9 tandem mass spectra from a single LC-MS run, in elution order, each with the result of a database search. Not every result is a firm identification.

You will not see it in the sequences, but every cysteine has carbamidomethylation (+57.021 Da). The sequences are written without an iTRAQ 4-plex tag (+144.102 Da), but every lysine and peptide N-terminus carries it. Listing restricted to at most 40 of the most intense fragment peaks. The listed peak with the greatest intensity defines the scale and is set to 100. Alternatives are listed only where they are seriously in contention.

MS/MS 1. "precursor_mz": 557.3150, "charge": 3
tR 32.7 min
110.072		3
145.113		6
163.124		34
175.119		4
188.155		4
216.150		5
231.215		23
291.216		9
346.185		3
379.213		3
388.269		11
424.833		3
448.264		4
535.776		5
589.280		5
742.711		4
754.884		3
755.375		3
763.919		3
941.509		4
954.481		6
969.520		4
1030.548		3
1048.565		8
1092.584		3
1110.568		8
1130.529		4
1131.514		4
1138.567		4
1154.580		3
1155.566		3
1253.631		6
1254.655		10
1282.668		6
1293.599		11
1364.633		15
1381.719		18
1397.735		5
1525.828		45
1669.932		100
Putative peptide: KVAECALAEPK plus a sodium ion in place of a proton (+21.982 Da), site not determined
Match confidence: toss-up, 40%
Alternatives: something unlisted (toss-up, 60%)
Fragment assignments: 291.216 (y(1)), 388.269 (y(2)), 1154.580 (y(9)), 1253.631 (y(10)), 969.520 (b(6)), 1282.668 (b(9)), 941.509 (a(6)), 1669.932 (p)

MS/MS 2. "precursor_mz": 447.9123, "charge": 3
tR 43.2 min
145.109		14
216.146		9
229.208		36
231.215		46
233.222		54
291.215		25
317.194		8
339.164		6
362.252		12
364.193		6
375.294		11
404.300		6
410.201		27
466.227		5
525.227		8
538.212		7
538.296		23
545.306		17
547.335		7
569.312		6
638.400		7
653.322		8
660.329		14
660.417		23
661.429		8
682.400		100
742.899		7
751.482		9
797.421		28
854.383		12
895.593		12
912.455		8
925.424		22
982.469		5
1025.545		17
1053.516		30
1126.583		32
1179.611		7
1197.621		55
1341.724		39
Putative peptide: ATLDDLGQAK with a sodium ion in place of a proton (+21.982 Da) (unlocalised)
Match confidence: very likely, 90%
Fragment assignments: 291.215 (y(1)), 362.252 (y(2)), 547.335 (y(4)), 660.417 (y(5)), 797.421 (y(6)), 912.455 (y(7)), 1025.545 (y(8)), 1126.583 (y(9)), 216.146 (b(1)), 317.194 (b(2)), 545.306 (b(4)), 1341.724 (p), 145.109 (intact tag)

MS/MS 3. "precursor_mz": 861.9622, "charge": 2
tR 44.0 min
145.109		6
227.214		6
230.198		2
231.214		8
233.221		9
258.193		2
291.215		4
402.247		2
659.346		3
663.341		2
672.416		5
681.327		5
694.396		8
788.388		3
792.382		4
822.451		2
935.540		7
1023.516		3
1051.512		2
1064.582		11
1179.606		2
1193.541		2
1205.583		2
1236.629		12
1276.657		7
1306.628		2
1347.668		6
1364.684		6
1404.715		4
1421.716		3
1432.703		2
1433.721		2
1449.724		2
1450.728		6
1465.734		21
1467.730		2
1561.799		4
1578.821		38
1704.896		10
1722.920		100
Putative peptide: unknown

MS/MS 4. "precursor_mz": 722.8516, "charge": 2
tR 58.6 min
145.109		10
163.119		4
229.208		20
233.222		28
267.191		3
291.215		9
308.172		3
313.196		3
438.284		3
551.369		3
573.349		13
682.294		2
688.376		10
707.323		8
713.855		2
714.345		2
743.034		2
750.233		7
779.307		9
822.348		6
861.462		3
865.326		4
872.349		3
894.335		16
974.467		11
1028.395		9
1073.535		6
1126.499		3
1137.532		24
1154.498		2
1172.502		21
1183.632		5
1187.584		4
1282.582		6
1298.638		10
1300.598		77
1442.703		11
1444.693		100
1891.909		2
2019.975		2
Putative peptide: YYGNDDIFK + a sodium ion in place of a proton (+21.982 Da) (site open)
Match confidence: very likely, 90%
Fragment assignments: 291.215 (y(1)), 438.284 (y(2)), 551.369 (y(3)), 974.467 (y(7)), 1137.532 (y(8)), 308.172 (b(1)), 779.307 (b(5)), 894.335 (b(6)), 1154.498 (b(8)), 1126.499 (a(8)), 714.345 (p-NH3 2+), 1444.693 (p), 145.109 (intact tag)

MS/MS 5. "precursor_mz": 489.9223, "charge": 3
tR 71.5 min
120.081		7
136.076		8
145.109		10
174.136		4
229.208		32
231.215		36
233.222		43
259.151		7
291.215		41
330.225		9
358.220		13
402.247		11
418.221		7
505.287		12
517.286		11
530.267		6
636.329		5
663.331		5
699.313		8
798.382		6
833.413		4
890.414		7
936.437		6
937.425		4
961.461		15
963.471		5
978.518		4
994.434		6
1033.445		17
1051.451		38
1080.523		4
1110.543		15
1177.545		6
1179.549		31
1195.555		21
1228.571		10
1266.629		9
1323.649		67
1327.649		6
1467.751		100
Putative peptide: GGVFMYLQDK plus a sodium ion in place of a proton (+21.982 Da), site not determined
Match confidence: very likely, 90%
From protein: Fructose-1,6-bisphosphatase class 1 (fbp, Q5F8C3)
Fragment assignments: 291.215 (y(1)), 963.471 (y(6)), 1110.543 (y(7)), 1266.629 (y(9)), 259.151 (b(2)), 358.220 (b(3)), 505.287 (b(4)), 636.329 (b(5)), 1177.545 (b(9)), 174.136 (a(1)), 330.225 (a(3)), 1467.751 (p), 120.081 (imm F), 136.076 (imm Y), 145.109 (intact tag)

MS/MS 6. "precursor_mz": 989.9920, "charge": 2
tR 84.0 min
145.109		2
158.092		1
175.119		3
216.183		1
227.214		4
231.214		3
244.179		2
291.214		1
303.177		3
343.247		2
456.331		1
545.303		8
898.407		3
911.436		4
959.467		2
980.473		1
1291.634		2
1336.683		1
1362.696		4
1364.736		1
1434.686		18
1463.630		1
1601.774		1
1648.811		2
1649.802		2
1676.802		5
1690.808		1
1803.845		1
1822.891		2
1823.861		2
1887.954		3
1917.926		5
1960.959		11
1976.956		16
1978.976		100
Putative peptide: VVLCAGQVYYDLEAGR with a sodium ion in place of a proton (+21.982 Da) (unlocalised)
Match confidence: toss-up, 40%
Alternatives: something unlisted (toss-up, 60%)
Fragment assignments: 175.119 (y(1)), 303.177 (y(3)), 545.303 (y(5)), 244.179 (b(1)), 343.247 (b(2)), 456.331 (b(3)), 1434.686 (b(11)), 1676.802 (b(13)), 158.092 (y(1)-NH3), 216.183 (a(1)), 1648.811 (a(13)), 1978.976 (p), 145.109 (intact tag), 1649.802 (a(13) iso1)

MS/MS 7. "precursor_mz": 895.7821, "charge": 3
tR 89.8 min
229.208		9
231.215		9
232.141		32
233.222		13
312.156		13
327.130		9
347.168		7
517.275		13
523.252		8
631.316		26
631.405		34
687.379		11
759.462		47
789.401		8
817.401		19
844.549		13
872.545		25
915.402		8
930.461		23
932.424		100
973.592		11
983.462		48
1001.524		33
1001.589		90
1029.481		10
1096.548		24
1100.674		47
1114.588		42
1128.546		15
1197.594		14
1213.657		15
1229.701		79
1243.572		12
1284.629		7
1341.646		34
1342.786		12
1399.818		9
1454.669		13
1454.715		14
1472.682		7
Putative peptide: N(deam)GTVNWDPVDQTVLANEQVIDGR
Match confidence: very likely, 95%
Explained intensity: 39%
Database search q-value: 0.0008
From protein: Leucine--tRNA ligase (leuS, Q5FAJ3)
Fragment assignments: 232.141 (y(2)), 347.168 (y(3)), 687.379 (y(6)), 930.461 (y(8)), 1114.588 (y(10)), 1213.657 (y(11)), 517.275 (b(4)), 631.316 (b(5)), 817.401 (b(6)), 932.424 (b(7)), 1029.481 (b(8)), 1128.546 (b(9)), 1243.572 (b(10)), 1472.682 (b(12)), 915.402 (b(7)-NH3), 1454.669 (b(12)-H2O), 789.401 (a(6)), 312.156 (DPV internal)

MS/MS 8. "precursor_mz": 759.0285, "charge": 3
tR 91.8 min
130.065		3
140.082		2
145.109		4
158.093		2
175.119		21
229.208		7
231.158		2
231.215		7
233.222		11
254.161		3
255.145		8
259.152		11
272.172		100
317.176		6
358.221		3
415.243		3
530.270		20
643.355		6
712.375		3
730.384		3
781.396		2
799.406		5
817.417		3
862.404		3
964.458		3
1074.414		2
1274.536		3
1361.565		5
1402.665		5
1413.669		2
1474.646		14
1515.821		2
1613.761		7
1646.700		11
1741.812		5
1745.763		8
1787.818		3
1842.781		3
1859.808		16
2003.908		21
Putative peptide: unassigned

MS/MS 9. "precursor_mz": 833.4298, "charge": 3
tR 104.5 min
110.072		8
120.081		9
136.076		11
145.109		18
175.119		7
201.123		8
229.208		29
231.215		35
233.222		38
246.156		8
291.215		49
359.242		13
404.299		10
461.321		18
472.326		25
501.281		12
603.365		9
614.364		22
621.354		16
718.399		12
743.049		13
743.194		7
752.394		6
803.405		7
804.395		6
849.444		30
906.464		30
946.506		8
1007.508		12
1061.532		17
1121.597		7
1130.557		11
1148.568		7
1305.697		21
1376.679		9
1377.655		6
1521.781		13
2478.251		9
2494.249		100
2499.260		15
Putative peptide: TLLMN(deam)DLDSLDITGPMCGIK with an M+2 precursor
Match confidence: very likely, 90%
Explained intensity: 46%
Fragment assignments: 291.215 (y(1)), 404.299 (y(2)), 461.321 (y(3)), 621.354 (y(4)), 752.394 (y(5)), 849.444 (y(6)), 906.464 (y(7)), 1007.508 (y(8)), 246.156 (b(1)), 359.242 (b(2)), 472.326 (b(3)), 603.365 (b(4)), 718.399 (b(5)), 946.506 (b(7)), 1061.532 (b(8)), 1148.568 (b(9)), 1376.679 (b(11)), 1130.557 (b(9)-H2O), 201.123 (SL internal), 145.109 (intact tag)

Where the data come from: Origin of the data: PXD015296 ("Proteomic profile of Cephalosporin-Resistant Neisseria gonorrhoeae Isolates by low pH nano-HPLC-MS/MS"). Source species: Neisseria gonorrhoeae. The study compares the whole-cell proteomes of three extended-spectrum cephalosporin-resistant Neisseria gonorrhoeae clinical isolates with the susceptible reference strain ATCC 49226 to explore resistance mechanisms. All four strains were labelled with iTRAQ 4plex, mixed, and fractionated by high-pH reversed-phase chromatography before low-pH nano-LC-MS/MS. Recorded for this sample: material: cells; medium: GC agar; time: 20 h growth; extract: whole-cell lysate, tryptic peptides; itraq channels: reference strain ATCC 49226 (114) and three cephalosporin-resistant clinical isolates (115, 116, 117). Proteolysis: trypsin. Tandem mass spectra were obtained on Q Exactive.